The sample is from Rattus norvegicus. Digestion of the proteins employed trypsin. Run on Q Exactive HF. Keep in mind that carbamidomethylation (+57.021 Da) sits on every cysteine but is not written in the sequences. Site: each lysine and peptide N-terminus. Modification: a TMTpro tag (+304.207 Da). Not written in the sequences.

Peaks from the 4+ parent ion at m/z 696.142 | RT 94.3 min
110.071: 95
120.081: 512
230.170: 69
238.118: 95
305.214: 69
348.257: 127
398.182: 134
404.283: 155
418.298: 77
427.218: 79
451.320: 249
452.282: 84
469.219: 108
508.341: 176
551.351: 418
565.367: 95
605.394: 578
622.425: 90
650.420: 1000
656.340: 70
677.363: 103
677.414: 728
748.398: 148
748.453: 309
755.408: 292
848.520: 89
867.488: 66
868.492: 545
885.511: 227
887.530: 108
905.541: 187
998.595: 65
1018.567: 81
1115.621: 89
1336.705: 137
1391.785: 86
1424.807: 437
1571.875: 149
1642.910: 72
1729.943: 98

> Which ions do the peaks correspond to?
110.071 -> H immonium, 120.081 -> F immonium, 305.214 -> intact tag, 404.283 -> b_1+, 427.218 -> internal PSEL, 451.320 -> y_1+, 551.351 -> b_2+, 622.425 -> a_3+, 650.420 -> b_3+, 677.363 -> internal PSELLH, 677.414 -> y_3+, 748.453 -> y_4+, 848.520 -> b_5+, 868.492 -> y_5-NH3+, 885.511 -> y_5+, 887.530 -> b_6-H2O+, 905.541 -> b_6+, 998.595 -> y_6+, 1424.807 -> y_10+, 1571.875 -> y_11+, 1642.910 -> y_12+, 1729.943 -> y_13+

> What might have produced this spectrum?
{"VFVPTGFSAFPSELLHAPEK": 0.99}

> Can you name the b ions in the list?
b1, b2, b3, b5 and b6.

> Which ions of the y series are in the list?
y1, y3, y4, y5, y6, y10, y11, y12 and y13.